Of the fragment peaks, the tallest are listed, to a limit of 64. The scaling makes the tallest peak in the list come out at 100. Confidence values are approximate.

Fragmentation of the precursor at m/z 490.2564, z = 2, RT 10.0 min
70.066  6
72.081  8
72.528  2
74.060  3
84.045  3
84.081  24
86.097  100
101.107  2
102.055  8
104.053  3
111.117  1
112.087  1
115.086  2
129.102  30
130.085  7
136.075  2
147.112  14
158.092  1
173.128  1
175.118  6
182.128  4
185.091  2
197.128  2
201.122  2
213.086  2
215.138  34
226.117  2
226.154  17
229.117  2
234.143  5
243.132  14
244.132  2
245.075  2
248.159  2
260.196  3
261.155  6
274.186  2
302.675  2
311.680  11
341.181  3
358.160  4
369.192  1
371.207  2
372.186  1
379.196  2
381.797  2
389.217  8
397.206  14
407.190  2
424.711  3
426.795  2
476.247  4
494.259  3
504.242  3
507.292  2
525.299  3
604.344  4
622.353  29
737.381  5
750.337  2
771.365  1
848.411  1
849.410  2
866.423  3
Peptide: LEDPKYSK (0.99)
Modifications: none | Formula: C44H70N10O15 | Calculated mass: 978.5022 Da | Precursor mass error: -4.0 ppm | Matched intensity: 83% | Bond coverage: 7 of 7 | Protein's organism: Nitrospira moscoviensis | Order not fixed by the main ion series: none
Fragment annotation: 70.07 (P immonium) | 84.05 (E-H2O immonium) | 84.08 (K-NH3 immonium) | 86.10 (L/I immonium) | 101.11 (K immonium) | 102.06 (E immonium) | 129.10 (y1-H2O) | 130.09 (y1-NH3) | 136.08 (Y immonium) | 147.11 (y1) | 185.09 (int DP-CO) | 213.09 (int DP) | 215.14 (a2) | 226.15 (int PK) | 234.14 (y2) | 243.13 (b2) | 245.08 (int ED) | 302.68 (y5-H2O++) | 311.68 (y5++) | 341.18 (int DPK) | 358.16 (b3) | 369.19 (y6++) | 379.20 (y3-H2O) | 389.22 (int PKY) | 397.21 (y3) | 424.71 (y7-H2O++) | 476.25 (int PKYS) | 504.24 (int DPKY) | 507.29 (y4-H2O) | 525.30 (y4) | 604.34 (y5-H2O) | 622.35 (y5) | 737.38 (y6) | 848.41 (y7-H2O) | 866.42 (y7)

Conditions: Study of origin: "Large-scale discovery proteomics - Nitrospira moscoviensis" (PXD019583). This one is from Nitrospira moscoviensis. The peptides result from digestion with trypsin. MS instrument: Q Exactive.